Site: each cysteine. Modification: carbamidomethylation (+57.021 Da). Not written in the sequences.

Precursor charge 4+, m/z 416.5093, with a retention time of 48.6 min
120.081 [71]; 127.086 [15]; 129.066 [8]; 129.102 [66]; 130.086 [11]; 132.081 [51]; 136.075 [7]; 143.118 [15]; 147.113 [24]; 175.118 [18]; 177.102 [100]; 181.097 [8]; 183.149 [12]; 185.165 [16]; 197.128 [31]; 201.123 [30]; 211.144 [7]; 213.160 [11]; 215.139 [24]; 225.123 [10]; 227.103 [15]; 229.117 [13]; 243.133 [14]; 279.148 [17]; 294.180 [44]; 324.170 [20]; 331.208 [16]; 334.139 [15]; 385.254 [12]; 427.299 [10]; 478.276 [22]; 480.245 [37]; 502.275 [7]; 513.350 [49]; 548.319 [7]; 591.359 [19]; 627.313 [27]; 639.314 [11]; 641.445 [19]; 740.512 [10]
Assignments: 129.102 y1-18; 513.350 y4; 215.139 a2; 147.113 y1; 641.445 y5; 243.133 b2; 130.086 y1-17; 740.512 y6; 225.123 b2-18; 427.299 y7^2
Sequence: EIEPLEVLVKPIRK
Confidence: high, 90%
Modified residues: none
Explained intensity: 26%
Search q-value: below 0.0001
Organism: Phaeodactylum tricornutum
Precursor neutral mass: 1662.008 Da
Order not shown by the fragments: E1-I2, E3-V7, P11-R13

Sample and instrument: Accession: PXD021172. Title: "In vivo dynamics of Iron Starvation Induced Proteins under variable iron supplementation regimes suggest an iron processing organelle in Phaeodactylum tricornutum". Sample organism: Phaeodactylum tricornutum. Sample conditions: material: cells. The digesting enzyme was trypsin. Recorded on Q Exactive Plus.